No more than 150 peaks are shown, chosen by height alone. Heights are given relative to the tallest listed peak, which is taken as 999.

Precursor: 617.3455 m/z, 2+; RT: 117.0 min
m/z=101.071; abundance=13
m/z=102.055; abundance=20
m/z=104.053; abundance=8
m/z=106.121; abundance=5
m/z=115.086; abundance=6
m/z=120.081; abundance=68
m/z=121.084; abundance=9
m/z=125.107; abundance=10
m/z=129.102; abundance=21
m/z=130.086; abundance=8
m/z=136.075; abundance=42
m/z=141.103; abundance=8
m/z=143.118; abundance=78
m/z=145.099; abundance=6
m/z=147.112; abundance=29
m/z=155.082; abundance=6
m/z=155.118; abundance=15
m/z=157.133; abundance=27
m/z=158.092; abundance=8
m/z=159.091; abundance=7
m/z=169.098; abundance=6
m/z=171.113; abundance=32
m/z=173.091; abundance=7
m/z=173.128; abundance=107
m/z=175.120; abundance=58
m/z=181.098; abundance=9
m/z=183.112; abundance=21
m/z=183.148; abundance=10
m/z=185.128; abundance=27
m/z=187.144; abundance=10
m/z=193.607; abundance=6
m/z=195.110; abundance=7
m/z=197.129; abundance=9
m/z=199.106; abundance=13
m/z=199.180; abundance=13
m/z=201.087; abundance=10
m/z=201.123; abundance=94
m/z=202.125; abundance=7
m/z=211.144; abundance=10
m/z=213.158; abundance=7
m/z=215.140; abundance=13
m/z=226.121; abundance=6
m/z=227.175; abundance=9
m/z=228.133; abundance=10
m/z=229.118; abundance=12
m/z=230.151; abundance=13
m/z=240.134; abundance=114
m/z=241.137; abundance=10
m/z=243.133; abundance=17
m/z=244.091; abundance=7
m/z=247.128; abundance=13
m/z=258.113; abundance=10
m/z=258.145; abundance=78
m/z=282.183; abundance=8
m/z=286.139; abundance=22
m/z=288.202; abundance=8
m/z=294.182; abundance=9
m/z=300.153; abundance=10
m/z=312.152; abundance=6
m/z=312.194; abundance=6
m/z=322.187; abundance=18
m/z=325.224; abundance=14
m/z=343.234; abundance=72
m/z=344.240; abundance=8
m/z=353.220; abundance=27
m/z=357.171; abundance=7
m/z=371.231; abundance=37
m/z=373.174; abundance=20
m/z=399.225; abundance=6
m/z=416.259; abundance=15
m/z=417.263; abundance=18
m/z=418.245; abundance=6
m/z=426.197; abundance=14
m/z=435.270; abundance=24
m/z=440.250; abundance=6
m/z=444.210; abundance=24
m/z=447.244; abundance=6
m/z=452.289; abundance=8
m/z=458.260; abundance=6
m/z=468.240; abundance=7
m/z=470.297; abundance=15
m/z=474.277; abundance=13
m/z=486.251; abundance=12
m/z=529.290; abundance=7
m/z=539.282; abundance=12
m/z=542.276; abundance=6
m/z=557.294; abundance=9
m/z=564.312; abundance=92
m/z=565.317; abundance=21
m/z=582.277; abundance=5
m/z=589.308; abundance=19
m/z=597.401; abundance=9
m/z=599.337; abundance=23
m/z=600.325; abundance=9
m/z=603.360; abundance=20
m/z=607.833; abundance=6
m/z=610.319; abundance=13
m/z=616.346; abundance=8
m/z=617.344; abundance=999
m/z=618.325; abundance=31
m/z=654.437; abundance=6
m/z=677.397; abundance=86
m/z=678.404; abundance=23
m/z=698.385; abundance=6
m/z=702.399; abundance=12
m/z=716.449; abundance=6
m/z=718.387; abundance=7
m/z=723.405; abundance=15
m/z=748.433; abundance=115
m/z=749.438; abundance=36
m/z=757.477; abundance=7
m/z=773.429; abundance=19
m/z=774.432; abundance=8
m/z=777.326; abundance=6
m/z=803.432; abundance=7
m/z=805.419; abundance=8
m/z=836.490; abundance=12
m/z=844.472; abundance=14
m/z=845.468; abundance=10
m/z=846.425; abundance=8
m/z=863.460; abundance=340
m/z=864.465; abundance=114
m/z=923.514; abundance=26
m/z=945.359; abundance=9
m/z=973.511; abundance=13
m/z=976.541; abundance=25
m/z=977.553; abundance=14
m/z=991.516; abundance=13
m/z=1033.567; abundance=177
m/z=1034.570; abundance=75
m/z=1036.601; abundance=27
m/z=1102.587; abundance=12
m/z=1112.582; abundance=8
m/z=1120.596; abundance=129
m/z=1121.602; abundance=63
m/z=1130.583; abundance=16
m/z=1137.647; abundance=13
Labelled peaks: 617.34 (prec^2); 863.46 (y7); 1033.57 (y9); 1120.60 (y10); 748.43 (y6); 240.13 (b3-H2O); 864.47 (y7 iso1); 173.13 (a2); 201.12 (b2); 564.31 (y4); 677.40 (y5); 143.12 (int GI-CO); 258.15 (b3); 1034.57 (y9 iso1); 343.23 (a4); 120.08 (imm. F); 1121.60 (y10 iso1); 175.12 (y1); 371.23 (b4); 749.44 (y6 iso1); 171.11 (int GI); 157.13 (int AI-CO); 353.22 (b4-H2O); 185.13 (int AI); 976.54 (y8); 435.27 (y3); 678.40 (y5 iso1); 286.14 (int GID); 565.32 (y4 iso1); 183.11 (b2-H2O); 102.06 (imm. E); 373.17 (int SGID); 322.19 (y2); 417.26 (y3-H2O); 243.13 (int IE); 977.55 (y8 iso1); 230.15 (a3); 215.14 (int IE-CO); 1102.59 (y10-H2O); 539.28 (b6-H2O); 486.25 (b5); 229.12 (int ID); 241.14 (b3-H2O iso1); 300.15 (int IDA); 121.08 (imm. F iso1); 557.29 (b6); 158.09 (y1-NH3); 846.43 (y7-NH3); 344.24 (a4 iso1); 202.13 (b2 iso1); 468.24 (b5-H2O); 418.25 (y3-NH3); 458.26 (a5)
Ranked matches:
- LSGIDAIELFR - confident, 99%
Mods: none
Elemental formula: C56H92N14O17
Share of listed intensity explained: 79%
Backbone bonds with an ion: 10 of 10
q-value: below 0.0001

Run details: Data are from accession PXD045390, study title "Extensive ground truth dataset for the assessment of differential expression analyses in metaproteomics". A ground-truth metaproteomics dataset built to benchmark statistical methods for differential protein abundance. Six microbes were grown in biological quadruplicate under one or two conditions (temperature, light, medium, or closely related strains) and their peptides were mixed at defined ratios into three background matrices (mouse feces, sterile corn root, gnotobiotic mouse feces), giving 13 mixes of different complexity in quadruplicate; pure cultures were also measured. The proteins were cleaved with trypsin. These are HCD spectra acquired on Orbitrap Exploris 480.